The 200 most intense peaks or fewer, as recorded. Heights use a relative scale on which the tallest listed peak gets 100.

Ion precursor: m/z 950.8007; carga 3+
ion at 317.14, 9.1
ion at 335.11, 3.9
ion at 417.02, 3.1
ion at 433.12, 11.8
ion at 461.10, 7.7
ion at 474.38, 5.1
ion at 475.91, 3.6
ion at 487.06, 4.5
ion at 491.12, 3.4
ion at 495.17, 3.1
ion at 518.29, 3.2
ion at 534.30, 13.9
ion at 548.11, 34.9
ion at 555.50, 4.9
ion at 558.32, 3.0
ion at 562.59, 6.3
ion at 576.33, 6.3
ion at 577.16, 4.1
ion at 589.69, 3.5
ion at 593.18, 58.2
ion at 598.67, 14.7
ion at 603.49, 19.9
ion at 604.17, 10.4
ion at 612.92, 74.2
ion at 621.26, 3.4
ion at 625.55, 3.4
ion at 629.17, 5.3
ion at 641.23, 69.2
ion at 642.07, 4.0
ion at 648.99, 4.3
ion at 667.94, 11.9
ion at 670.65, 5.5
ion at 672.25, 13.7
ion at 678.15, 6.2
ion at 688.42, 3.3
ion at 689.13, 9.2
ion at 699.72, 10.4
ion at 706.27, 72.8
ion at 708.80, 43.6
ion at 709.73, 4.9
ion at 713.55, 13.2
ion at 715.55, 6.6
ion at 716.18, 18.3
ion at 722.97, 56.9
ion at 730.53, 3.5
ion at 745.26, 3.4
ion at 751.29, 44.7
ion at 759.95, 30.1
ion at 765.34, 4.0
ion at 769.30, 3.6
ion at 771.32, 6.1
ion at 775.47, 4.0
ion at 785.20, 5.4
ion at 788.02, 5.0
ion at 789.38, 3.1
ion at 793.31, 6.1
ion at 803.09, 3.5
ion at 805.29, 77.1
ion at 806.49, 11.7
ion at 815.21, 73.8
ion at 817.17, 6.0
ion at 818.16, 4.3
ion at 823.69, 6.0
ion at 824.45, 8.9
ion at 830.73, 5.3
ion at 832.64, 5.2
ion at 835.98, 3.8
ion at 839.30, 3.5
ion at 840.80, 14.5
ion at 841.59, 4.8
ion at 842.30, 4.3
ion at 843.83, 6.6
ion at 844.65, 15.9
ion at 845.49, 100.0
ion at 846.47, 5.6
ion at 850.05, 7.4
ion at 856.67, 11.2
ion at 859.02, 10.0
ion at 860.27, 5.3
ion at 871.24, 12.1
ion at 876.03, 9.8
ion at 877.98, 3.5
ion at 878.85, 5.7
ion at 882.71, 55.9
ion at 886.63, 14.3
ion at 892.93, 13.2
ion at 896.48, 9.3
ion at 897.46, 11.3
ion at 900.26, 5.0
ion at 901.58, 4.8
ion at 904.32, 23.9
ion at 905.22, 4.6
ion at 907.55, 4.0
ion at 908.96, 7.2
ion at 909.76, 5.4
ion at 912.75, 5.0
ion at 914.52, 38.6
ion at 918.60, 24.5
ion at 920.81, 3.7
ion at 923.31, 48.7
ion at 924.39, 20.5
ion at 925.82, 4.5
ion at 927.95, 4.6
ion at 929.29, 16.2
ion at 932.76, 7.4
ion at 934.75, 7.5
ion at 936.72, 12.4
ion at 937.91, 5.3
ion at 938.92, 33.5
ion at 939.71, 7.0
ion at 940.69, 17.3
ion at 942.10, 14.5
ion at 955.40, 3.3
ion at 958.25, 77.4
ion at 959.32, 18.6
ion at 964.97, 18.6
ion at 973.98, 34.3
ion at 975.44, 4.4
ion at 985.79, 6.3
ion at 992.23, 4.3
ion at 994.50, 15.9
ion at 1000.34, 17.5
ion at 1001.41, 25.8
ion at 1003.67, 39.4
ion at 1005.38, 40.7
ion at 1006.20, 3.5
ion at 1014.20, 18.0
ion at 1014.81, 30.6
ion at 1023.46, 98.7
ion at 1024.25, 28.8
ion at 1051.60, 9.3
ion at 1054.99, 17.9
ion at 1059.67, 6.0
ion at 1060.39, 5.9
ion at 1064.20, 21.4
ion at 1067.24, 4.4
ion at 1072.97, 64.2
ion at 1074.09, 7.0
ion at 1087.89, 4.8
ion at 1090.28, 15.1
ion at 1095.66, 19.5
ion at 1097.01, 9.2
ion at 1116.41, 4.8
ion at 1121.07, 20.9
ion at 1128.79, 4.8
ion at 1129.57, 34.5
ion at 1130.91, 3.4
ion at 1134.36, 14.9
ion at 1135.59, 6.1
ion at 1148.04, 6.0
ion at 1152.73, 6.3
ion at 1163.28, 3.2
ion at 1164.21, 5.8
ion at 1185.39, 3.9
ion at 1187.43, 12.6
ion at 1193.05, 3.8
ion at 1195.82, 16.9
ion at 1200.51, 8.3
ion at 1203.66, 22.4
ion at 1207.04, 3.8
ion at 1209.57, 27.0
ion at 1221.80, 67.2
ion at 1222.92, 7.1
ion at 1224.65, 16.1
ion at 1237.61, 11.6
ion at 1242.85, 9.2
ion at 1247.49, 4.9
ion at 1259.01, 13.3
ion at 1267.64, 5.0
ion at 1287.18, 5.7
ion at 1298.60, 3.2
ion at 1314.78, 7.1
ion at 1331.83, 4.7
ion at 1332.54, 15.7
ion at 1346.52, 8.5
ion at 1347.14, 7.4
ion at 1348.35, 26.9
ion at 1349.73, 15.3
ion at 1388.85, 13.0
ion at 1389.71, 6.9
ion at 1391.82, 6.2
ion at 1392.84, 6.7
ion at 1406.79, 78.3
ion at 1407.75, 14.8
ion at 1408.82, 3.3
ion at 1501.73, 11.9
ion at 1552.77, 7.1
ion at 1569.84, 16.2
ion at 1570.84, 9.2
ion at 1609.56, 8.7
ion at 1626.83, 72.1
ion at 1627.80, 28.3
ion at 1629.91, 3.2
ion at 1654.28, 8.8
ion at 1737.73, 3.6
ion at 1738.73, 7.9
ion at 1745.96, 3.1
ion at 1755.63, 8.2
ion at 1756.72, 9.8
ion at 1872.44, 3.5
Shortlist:
#1 (tmt)-SQTGLELHEGYGQSETVVIC(cam)GNSR [firm]
Theoretical neutral mass: 2849.3817 Da
Precursor error: -0.5 ppm
Explained intensity: 56%
Source protein: Acyl-coenzyme A synthetase ACSM5, mitochondrial (Acsm5, Q8BGA8)
Precursor neutral mass: 2849.380 Da
Order not fixed by the main ion series: T3-L5, G21-R24
Marked peaks:
845.49	b6
1023.46	b17++
1406.79	y13
958.25	b7
805.29	y7
612.92	b9++
815.21	b13++
706.27	y6
1626.83	y15
641.23	b10++
1221.80	y11
1072.97	b18++
593.18	y5
722.97	b11++
923.31	b15++
751.29	b12++
1005.38	y9
1003.67	y18++
914.52	b15-H2O++
548.11	b8++
1129.57	b19++
973.98	b16++
1627.80	y15 M+1
1209.57	b20++
904.32	y8
1203.66	y22++
1064.20	b18-H2O++
1095.66	b8
964.97	b16-H2O++
959.32	b7 M+1
716.18	b5
1569.84	y14
1224.65	b9
1349.73	y12
1134.36	y10
1407.75	y13 M+1
1501.73	b12
433.12	y4
859.02	b14++
1756.72	y16 M+1
1570.84	y14 M+1
317.14	b1
1200.51	b20-H2O++
1755.63	y16
1222.92	y11 M+1
846.47	b6 M+1
1267.64	y23++
905.22	y8 M+1
1006.20	y9 M+1
518.29	a3

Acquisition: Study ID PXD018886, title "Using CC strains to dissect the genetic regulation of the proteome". This sample is of Mus musculus origin. Sample details: material: liver; strain: Collaborative Cross inbred strains (mixed); mixed: 10 Collaborative Cross mice of both sexes plus pooled reference channel. Proteolytic enzyme: trypsin. MS2 spectra: CID, acquired on Orbitrap Fusion Lumos. Fragment tolerance: 0.5 m/z.